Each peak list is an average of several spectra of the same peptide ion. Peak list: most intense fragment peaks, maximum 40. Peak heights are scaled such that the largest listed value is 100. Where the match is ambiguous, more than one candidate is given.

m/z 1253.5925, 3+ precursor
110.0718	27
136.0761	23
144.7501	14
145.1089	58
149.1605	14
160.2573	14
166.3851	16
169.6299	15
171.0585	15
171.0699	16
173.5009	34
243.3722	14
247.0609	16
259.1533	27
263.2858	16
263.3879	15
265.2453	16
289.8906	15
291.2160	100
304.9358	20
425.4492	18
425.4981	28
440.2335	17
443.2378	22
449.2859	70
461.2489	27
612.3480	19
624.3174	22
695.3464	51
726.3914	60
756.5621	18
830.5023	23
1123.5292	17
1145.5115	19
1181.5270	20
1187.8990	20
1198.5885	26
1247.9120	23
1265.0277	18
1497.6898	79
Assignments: {"136.08": "imm. Y", "145.11": "whole tag", "259.15": "b1", "291.22": "y1", "443.24": "b3-H2O", "449.29": "y3", "461.25": "b3", "612.35": "y4", "624.32": "b4", "695.35": "b5", "726.39": "y5", "1181.53": "b9", "1198.59": "y9", "1247.91": "prec-NH3+++", "1497.69": "y12"}
Plausible peptides: {"[+144.1021]-NTTYAENNEYTSENITK[+144.1021]PSDQNTENYGTK[+144.1021]": "high, 90%"}
Modified residues: an iTRAQ 4-plex tag on the N-terminus, an iTRAQ 4-plex tag on K17 and an iTRAQ 4-plex tag on K29
Chemical formula: C150[13C]9H244N41[15N]3O61
Share of listed intensity explained: 58%
Bonds covered: 11 of 28
Residues the ladder does not order: E6-E9, Y10-K17, P18-D20, Q21-E24, G27-T28

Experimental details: The sample derives from Plasmodium falciparum. For these spectra the fragmentation method was HCD.